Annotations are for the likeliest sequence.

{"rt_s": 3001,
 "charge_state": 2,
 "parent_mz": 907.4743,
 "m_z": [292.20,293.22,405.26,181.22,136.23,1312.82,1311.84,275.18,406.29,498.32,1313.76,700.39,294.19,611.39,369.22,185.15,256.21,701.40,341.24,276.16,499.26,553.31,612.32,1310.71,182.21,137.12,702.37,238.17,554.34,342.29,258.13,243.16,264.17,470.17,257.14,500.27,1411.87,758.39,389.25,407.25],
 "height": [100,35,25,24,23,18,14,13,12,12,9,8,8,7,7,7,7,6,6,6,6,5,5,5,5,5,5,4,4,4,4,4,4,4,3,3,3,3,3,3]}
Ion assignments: 264.17 (a2) | 275.18 (b2-NH3) | 292.20 (b2) | 405.26 (b3) | 553.31 (y5) | 700.39 (y6) | 1310.71 (y12)
Ranked matches:
1) YQIVPSALEIFSTSMK: 0.90
Mods: none; Mass error: +0.5 ppm; Matched intensity: 37%; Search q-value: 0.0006; Source protein: Hexamerin 70a (Hex70a, A0A8U0WQF3); Position in protein: 399-414; Taxon: Apis mellifera

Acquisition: The analysed material came from Apis mellifera. The sample was digested using trypsin. Mass spectrometer: Orbitrap Exploris 240. Fragmentation method: HCD. Low-resolution MS/MS; allow 0.5 m/z on fragment masses.